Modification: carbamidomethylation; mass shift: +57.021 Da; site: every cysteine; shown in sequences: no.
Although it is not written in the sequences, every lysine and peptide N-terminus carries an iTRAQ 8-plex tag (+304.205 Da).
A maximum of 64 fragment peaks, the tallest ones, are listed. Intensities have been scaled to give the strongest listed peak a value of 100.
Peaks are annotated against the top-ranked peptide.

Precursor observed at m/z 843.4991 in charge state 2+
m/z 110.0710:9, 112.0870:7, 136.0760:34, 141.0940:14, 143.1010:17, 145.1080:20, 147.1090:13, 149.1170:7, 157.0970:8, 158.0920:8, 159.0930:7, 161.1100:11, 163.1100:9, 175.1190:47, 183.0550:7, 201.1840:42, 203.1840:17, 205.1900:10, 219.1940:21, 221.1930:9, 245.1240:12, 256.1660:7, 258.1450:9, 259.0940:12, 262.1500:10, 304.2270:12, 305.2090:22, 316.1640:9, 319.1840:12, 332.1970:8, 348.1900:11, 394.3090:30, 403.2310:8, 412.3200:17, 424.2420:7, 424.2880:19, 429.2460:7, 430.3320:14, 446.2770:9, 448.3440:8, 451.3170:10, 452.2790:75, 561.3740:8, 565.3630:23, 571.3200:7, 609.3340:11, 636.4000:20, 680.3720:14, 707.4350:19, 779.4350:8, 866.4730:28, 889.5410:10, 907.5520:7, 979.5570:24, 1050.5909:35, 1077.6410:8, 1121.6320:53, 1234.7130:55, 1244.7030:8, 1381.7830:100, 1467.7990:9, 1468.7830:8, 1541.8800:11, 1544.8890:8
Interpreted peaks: imm. R-17 112.0870, imm. Y 136.0760, y1-17 158.0920, y1 175.1190, y2-17 245.1240, LAA internal 256.1660, SVA internal 258.1450, y2 262.1500, intact tag 305.2090, y3-17 316.1640, AYL internal 348.1900, a1 424.2880, y4-17 429.2460, y4 446.2770, b1 452.2790, b2 565.3630, y5 609.3340, b3 636.4000, y6 680.3720, b4 707.4350, y7 779.4350, y8 866.4730, b6-18 889.5410, b6 907.5520, y9 979.5570, y10 1050.5909, y11 1121.6320, y12 1234.7130
Match: FLAALSVAYLASR (confidence 0.99)
Calculated monoisotopic mass: 1684.9819 Da | Error: +1.0 ppm | Explained intensity: 53% | Bonds covered: 11 of 12 | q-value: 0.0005 | Neutral mass: 1684.984 Da

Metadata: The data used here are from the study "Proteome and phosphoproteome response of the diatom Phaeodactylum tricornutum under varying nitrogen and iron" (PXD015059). Sample from Phaeodactylum tricornutum. Experimental condition: material: cells. Proteolysis: trypsin. Run on LTQ Orbitrap Velos.